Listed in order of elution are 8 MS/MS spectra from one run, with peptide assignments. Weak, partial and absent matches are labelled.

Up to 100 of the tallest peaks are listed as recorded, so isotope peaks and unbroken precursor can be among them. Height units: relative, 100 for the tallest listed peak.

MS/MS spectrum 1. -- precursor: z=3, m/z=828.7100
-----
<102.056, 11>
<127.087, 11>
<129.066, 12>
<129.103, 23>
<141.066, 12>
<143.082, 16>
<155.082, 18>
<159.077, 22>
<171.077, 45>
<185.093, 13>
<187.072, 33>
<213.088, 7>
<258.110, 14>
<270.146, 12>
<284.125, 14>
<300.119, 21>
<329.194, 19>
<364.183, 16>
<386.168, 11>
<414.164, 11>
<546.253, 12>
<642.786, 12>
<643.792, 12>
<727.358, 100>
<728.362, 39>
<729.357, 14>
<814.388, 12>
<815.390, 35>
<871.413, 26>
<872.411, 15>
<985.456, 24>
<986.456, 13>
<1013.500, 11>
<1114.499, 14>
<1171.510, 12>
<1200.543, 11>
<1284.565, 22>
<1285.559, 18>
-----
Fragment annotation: {"102.06": "imm. E", "127.09": "int(GP-CO)", "129.07": "int(AG)", "143.08": "int(P(ox)G-CO)", "155.08": "int(GP)", "159.08": "a2", "171.08": "int(P(ox)G)", "185.09": "int(AP(ox))", "187.07": "b2", "258.11": "b3", "270.15": "int(P(ox)GV)", "300.12": "int(P(ox)GE)", "329.19": "y3", "364.18": "y7(2+)", "386.17": "b5", "414.16": "int(P(ox)GEN)", "642.79": "y13(2+)", "727.36": "y7", "728.36": "y7 M+1", "814.39": "y8", "871.41": "y9", "872.41": "y9 M+1", "985.46": "y10", "986.46": "y10 M+1", "1114.50": "y11", "1171.51": "y12", "1200.54": "b14", "1284.57": "y13", "1285.56": "y13 M+1"}
Proposed peptide: GEAGAP(ox)GVKGESGSP(ox)GENGSP(ox)GPMGPR
How sure: 35%
Competing matches: none found

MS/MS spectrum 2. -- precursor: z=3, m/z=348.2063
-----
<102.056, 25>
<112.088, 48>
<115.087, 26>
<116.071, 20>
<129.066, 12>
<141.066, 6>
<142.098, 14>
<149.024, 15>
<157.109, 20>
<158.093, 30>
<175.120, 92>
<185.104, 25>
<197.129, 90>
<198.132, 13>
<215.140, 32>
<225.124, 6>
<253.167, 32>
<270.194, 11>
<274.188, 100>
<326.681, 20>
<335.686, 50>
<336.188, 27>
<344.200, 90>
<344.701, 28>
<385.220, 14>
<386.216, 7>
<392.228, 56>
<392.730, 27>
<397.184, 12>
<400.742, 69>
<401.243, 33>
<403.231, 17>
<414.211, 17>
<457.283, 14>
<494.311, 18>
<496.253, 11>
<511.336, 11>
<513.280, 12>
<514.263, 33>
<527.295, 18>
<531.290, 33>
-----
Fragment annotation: {"102.06": "a1", "112.09": "imm. R-NH3", "157.11": "y1-H2O", "158.09": "y1-NH3", "175.12": "y1", "215.14": "a2", "225.12": "b2-H2O", "270.19": "int(LR)", "274.19": "y2", "335.69": "y5-NH3(2+)", "336.19": "y5-NH3(2+) M+1", "344.20": "y5(2+)", "344.70": "y5(2+) M+1", "385.22": "y3-H2O", "392.23": "y6-NH3(2+)", "392.73": "y6-NH3(2+) M+1", "400.74": "y6(2+)", "401.24": "y6(2+) M+1", "403.23": "y3", "414.21": "int(RQQ(deam))", "457.28": "y7(2+)", "494.31": "b4-H2O", "511.34": "int(LLRQ)", "513.28": "y4-H2O", "514.26": "y4-NH3", "527.30": "int(LRQQ(deam))", "531.29": "y4"}
Proposed peptide: ELLRQQ(deam)VR
How sure: 95%
Competing matches: none found

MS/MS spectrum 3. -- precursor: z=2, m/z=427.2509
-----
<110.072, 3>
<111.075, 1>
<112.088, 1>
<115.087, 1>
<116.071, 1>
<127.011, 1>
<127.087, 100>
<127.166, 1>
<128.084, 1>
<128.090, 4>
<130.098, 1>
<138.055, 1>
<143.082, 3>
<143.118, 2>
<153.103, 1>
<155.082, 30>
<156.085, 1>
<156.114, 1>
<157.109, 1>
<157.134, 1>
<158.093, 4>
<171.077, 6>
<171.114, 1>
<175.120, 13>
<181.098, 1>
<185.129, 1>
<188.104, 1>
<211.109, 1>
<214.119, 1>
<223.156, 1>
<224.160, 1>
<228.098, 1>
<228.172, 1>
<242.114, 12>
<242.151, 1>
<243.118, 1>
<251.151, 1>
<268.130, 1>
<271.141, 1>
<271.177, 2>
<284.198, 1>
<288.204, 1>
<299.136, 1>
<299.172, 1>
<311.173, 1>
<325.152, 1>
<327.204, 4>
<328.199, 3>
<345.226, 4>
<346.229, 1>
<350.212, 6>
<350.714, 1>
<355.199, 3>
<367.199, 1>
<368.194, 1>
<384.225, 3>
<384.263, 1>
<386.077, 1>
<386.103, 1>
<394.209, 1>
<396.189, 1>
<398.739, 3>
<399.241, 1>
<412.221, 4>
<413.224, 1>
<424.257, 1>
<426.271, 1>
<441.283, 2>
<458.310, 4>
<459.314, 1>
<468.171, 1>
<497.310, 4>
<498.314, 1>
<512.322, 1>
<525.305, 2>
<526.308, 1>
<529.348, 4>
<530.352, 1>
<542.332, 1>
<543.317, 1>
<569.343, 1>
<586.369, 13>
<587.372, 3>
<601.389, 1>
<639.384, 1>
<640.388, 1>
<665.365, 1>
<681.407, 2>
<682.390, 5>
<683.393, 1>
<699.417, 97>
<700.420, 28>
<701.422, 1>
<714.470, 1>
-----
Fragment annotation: {"112.09": "imm. R-NH3", "127.09": "a2", "128.09": "a2 M+1", "143.08": "int(P(ox)G-CO)", "143.12": "int(LG-CO)", "155.08": "b2", "156.09": "b2 M+1", "157.11": "y1-H2O", "157.13": "int(AL-CO)", "158.09": "y1-NH3", "171.08": "int(P(ox)G)", "171.11": "int(LG)", "175.12": "y1", "185.13": "int(AL)", "211.11": "int(PP(ox))", "242.11": "int(P(ox)GA)", "242.15": "int(GAL)", "243.12": "int(P(ox)GA) M+1", "268.13": "b3", "271.18": "y2-NH3", "284.20": "int(LGL)", "288.20": "y2", "299.17": "int(GALG)", "325.15": "b4", "328.20": "y3-NH3", "345.23": "y3", "346.23": "y3 M+1", "350.21": "y7(2+)", "350.71": "y7(2+) M+1", "355.20": "int(P(ox)GAL)", "368.19": "a5", "396.19": "b5", "398.74": "y8(2+)", "399.24": "y8(2+) M+1", "412.22": "int(P(ox)GALG)", "413.22": "int(P(ox)GALG) M+1", "441.28": "y4-NH3", "458.31": "y4", "459.31": "y4 M+1", "512.32": "y5-NH3", "525.31": "int(P(ox)GALGL)", "526.31": "int(P(ox)GALGL) M+1", "529.35": "y5", "530.35": "y5 M+1", "569.34": "y6-NH3", "586.37": "y6", "587.37": "y6 M+1", "682.39": "y7-NH3", "683.39": "y7-NH3 M+1", "699.42": "y7", "700.42": "y7 M+1", "701.42": "y7 M+2"}
Proposed peptide: GPP(ox)GALGLR
How sure: 90%
Competing matches: none found

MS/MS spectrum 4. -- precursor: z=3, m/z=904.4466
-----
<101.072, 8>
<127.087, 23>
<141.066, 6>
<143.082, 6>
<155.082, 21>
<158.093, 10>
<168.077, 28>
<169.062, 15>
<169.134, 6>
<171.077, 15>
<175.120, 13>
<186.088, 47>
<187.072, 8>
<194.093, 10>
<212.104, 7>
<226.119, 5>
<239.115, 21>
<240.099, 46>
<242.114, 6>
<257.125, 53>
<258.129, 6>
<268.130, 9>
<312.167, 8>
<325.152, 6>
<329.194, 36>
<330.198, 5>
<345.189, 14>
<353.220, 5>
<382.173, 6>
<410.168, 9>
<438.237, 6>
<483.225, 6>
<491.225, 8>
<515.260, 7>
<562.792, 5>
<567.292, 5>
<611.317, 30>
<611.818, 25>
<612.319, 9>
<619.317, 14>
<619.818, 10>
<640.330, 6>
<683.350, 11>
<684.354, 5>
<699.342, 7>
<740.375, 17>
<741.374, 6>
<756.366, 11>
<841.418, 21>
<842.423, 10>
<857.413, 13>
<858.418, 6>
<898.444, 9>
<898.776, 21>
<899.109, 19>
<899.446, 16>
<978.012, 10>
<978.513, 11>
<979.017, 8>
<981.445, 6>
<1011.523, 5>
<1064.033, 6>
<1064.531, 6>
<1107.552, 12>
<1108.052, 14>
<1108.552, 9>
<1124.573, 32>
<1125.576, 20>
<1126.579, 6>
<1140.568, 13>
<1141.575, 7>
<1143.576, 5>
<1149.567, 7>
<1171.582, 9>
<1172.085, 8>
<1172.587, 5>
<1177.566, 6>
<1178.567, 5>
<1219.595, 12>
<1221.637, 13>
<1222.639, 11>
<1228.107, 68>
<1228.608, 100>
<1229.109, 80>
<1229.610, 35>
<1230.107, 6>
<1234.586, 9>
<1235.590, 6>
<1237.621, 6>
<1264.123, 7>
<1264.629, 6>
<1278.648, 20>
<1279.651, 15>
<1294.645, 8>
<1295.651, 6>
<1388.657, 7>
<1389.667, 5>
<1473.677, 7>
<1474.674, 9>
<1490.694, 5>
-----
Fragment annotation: {"101.07": "a1", "127.09": "int(GP-CO)", "143.08": "int(P(ox)G-CO)", "155.08": "int(GP)", "158.09": "a2", "168.08": "b2-H2O", "169.06": "b2-NH3", "171.08": "int(P(ox)G)", "175.12": "y1", "186.09": "b2", "187.07": "int(GE)", "226.12": "int(GPA)", "239.12": "b3-H2O", "240.10": "b3-NH3", "242.11": "int(GAP(ox))", "257.13": "b3", "258.13": "b3 M+1", "268.13": "int(GPP(ox))", "312.17": "y3-NH3", "325.15": "int(GPP(ox)G)", "329.19": "y3", "330.20": "y3 M+1", "410.17": "b5-NH3", "515.26": "y5", "562.79": "y12(2+)", "611.32": "y13(2+)", "611.82": "y13(2+) M+1", "612.32": "y13(2+) M+2", "683.35": "y7", "684.35": "y7 M+1", "740.38": "y8", "741.37": "y8 M+1", "841.42": "y9", "842.42": "y9 M+1", "898.44": "parent-H2O(3+)", "898.78": "parent-NH3(3+)", "899.11": "parent-NH3(3+) M+1", "899.45": "parent-NH3(3+) M+2", "978.01": "y21(2+)", "978.51": "y21(2+) M+1", "979.02": "y21(2+) M+2", "1011.52": "y11", "1064.03": "y23(2+)", "1064.53": "y23(2+) M+1", "1107.55": "y24(2+)", "1108.05": "y24(2+) M+1", "1108.55": "y24(2+) M+2", "1124.57": "y12", "1125.58": "y12 M+1", "1126.58": "y12 M+2", "1171.58": "y26(2+)", "1172.09": "y26(2+) M+1", "1172.59": "y26(2+) M+2", "1219.60": "y27-NH3(2+)", "1221.64": "y13", "1222.64": "y13 M+1", "1228.11": "y27(2+)", "1228.61": "y27(2+) M+1", "1229.11": "y27(2+) M+2", "1229.61": "y27(2+) M+3", "1278.65": "y14", "1279.65": "y14 M+1", "1473.68": "b17-NH3", "1474.67": "b17-NH3 M+1", "1490.69": "b17"}
Proposed peptide: QGAP(ox)GASGDRGPP(ox)GPVGPP(ox)GLTGPAGEPGR
How sure: 70%
Competing matches: none found

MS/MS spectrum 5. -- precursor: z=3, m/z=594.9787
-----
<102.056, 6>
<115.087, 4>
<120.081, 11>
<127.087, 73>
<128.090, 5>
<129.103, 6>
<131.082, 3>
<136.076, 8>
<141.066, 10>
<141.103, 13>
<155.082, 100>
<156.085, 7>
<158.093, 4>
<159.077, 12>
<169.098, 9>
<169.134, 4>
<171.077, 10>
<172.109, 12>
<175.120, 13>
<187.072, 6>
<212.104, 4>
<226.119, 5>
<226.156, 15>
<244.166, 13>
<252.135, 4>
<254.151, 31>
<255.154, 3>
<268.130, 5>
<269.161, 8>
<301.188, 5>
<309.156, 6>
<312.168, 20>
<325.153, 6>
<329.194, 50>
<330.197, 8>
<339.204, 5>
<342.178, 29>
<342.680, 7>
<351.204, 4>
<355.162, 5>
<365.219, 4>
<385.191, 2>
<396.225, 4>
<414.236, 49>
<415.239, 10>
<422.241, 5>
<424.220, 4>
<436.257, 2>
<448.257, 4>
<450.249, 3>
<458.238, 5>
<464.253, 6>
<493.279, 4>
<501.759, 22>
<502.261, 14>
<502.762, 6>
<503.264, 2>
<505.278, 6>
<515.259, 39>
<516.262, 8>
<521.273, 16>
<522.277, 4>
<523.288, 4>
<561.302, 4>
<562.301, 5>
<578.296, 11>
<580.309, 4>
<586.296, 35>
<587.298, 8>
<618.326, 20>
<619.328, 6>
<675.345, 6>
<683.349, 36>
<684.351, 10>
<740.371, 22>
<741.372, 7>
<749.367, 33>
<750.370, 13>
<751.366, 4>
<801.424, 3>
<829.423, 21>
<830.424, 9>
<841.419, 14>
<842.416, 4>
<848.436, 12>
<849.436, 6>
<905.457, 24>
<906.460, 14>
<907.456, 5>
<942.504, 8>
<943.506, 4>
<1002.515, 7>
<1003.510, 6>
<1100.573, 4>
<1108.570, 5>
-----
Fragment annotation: {"102.06": "imm. E", "127.09": "a2", "128.09": "a2 M+1", "131.08": "int(TG-CO)", "141.07": "int(TG-H2O)", "141.10": "int(PA-CO)", "155.08": "b2", "156.09": "b2 M+1", "158.09": "y1-NH3", "159.08": "int(TG)", "169.10": "int(PA)", "171.08": "int(P(ox)G)", "175.12": "y1", "187.07": "int(GE)", "226.12": "int(GPA)", "252.14": "int(GPP)", "254.15": "int(GPV)", "255.15": "int(GPV) M+1", "268.13": "b3", "309.16": "int(GPPG)", "312.17": "y3-NH3", "325.15": "b4", "329.19": "y3", "330.20": "y3 M+1", "342.18": "y7(2+)", "342.68": "y7(2+) M+1", "351.20": "int(PVGP)", "355.16": "int(PAGE)", "365.22": "int(PPGL)", "424.22": "int(P(ox)GPVG)", "448.26": "int(PVGPP)", "458.24": "y4", "464.25": "int(PP(ox)GPV)", "493.28": "a6", "505.28": "int(PVGPPG)", "515.26": "y5", "516.26": "y5 M+1", "521.27": "b6", "522.28": "b6 M+1", "523.29": "int(PPGLTG)", "578.30": "b7", "586.30": "y6", "587.30": "y6 M+1", "675.35": "b8", "683.35": "y7", "684.35": "y7 M+1", "740.37": "y8", "741.37": "y8 M+1", "801.42": "a10", "829.42": "b10", "830.42": "b10 M+1", "841.42": "y9", "842.42": "y9 M+1", "942.50": "b11", "943.51": "b11 M+1", "1100.57": "b13", "1108.57": "y12"}
Proposed peptide: GPP(ox)GPVGPPGLTGPAGEPGR
How sure: 55%
Competing matches: GPPGPVGPP(ox)GLTGPAGEPGR, 5%; GPPGPVGP(ox)PGLTGPAGEPGR, 5%

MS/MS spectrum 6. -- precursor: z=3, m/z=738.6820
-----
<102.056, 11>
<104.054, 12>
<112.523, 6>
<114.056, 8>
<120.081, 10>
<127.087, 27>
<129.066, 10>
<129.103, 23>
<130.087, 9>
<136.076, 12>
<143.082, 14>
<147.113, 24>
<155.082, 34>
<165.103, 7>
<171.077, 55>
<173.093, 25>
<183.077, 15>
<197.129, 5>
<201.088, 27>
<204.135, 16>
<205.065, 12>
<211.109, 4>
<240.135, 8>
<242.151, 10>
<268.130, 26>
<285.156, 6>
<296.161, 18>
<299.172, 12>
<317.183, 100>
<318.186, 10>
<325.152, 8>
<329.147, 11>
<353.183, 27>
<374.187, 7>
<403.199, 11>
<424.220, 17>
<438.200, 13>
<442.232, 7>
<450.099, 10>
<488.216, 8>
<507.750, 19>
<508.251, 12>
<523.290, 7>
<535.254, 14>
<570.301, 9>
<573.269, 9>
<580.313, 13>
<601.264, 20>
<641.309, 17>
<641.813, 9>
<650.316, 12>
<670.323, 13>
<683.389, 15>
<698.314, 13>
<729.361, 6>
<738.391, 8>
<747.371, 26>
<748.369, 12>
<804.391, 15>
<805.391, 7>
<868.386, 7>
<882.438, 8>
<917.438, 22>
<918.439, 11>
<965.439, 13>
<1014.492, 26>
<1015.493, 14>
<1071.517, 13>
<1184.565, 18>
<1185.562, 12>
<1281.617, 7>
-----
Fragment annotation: {"102.06": "a1", "104.05": "imm. M", "127.09": "int(GP-CO)", "129.07": "int(GA)", "129.10": "y1-H2O", "130.09": "y1-NH3", "136.08": "imm. Y", "143.08": "int(P(ox)G-CO)", "147.11": "y1", "155.08": "int(GP)", "171.08": "int(P(ox)G)", "173.09": "a2", "183.08": "b2-H2O", "201.09": "b2", "204.14": "y2", "205.07": "int(M(ox)G)", "211.11": "int(PP(ox))", "242.15": "int(ALG)", "268.13": "int(GPP(ox))", "285.16": "int(GAVG)", "296.16": "b3-H2O", "299.17": "y3-H2O", "317.18": "y3", "318.19": "y3 M+1", "325.15": "int(GPP(ox)G)", "353.18": "b4-H2O", "374.19": "y7(2+)", "424.22": "b5-H2O", "438.20": "int(P(ox)GPP(ox)G)", "442.23": "b5", "507.75": "y10(2+)", "508.25": "y10(2+) M+1", "523.29": "b6-H2O", "535.25": "int(PP(ox)GPP(ox)G)", "580.31": "b7-H2O", "601.26": "int(P(ox)GPP(ox)GY)", "641.31": "y13(2+)", "641.81": "y13(2+) M+1", "650.32": "y6", "729.36": "b8", "747.37": "y7", "748.37": "y7 M+1", "804.39": "y8", "805.39": "y8 M+1", "917.44": "y9", "918.44": "y9 M+1", "1014.49": "y10", "1015.49": "y10 M+1", "1071.52": "y11", "1184.57": "y12", "1185.56": "y12 M+1", "1281.62": "y13"}
Proposed peptide: EALGAVGMM(ox)GPP(ox)GPP(ox)GPP(ox)GYP(ox)GK
How sure: 50%
Competing matches: EALGAVGM(ox)MGPP(ox)GPP(ox)GPP(ox)GYP(ox)GK, 20%

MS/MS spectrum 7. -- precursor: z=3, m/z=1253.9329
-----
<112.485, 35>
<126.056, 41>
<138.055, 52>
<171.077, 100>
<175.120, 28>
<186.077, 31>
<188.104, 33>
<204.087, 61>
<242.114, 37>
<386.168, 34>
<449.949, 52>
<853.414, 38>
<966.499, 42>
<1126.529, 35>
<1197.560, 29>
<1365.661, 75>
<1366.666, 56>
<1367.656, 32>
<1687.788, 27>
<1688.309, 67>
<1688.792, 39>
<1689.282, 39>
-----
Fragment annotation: {"175.12": "y1", "242.11": "int(P(ox)GA)", "386.17": "b5", "853.41": "y9", "966.50": "y10", "1126.53": "y11", "1197.56": "y12", "1365.66": "b15", "1366.67": "b15 M+1", "1687.79": "y34(2+)"}
Proposed peptide: GSP(ox)GAP(ox)GEAGRP(ox)GLP(ox)GPVGLP(ox)GFC(cam)EPAAC(cam)LGASAYASAR
How sure: 30%
Competing matches: none found

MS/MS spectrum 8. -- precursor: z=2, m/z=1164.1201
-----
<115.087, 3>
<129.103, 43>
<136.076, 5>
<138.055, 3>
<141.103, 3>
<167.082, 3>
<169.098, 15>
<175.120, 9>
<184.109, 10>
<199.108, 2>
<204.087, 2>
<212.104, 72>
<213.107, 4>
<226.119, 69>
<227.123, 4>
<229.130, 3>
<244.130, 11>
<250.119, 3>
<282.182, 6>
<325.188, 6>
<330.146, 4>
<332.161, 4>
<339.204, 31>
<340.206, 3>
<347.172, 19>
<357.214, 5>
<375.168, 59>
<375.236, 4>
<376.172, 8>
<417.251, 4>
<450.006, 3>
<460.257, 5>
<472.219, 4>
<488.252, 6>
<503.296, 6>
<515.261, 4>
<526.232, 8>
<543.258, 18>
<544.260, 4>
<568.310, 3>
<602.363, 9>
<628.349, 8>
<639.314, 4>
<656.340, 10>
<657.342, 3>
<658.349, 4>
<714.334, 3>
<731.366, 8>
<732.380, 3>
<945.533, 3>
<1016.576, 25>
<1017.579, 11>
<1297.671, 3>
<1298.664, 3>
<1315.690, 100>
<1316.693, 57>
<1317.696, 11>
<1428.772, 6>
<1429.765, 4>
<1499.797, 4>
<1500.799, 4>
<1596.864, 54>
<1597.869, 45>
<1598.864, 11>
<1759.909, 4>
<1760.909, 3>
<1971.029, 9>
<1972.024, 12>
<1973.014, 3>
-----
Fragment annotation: {"129.10": "a1", "136.08": "imm. Y", "141.10": "int(PA-CO)", "169.10": "int(PA)", "175.12": "y1", "184.11": "int(PN-CO)", "212.10": "int(PN)", "213.11": "int(PN) M+1", "226.12": "b2-H2O", "227.12": "b2-H2O M+1", "244.13": "b2", "282.18": "int(PAI)", "325.19": "int(LPN)", "332.16": "int(YPA)", "339.20": "b3-H2O", "340.21": "b3-H2O M+1", "357.21": "b3", "375.17": "int(PNY)", "375.24": "y3", "376.17": "int(PNY) M+1", "472.22": "int(PNYP)", "488.25": "int(LPNY)", "503.30": "y4", "543.26": "int(PNYPA)", "544.26": "int(PNYPA) M+1", "568.31": "b5", "602.36": "y5", "656.34": "int(PNYPAI)", "657.34": "int(PNYPAI) M+1", "658.35": "y12(2+)", "945.53": "y8", "1016.58": "y9", "1017.58": "y9 M+1", "1297.67": "y12-H2O", "1298.66": "y12-NH3", "1315.69": "y12", "1316.69": "y12 M+1", "1317.70": "y12 M+2", "1428.77": "y13", "1429.77": "y13 M+1", "1596.86": "y15", "1597.87": "y15 M+1", "1598.86": "y15 M+2", "1971.03": "y18", "1972.02": "y18 M+1", "1973.01": "y18 M+2"}
Proposed peptide: (cam)-VSLPNYPAIPSDATLEVQSLR
How sure: 70%
Competing matches: none found

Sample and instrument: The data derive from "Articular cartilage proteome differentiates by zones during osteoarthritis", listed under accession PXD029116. The sample analysed here came from Homo sapiens. Recorded for this sample: material: articular cartilage; extract: deep zone. Proteins were digested with trypsin. Recorded on Q Exactive.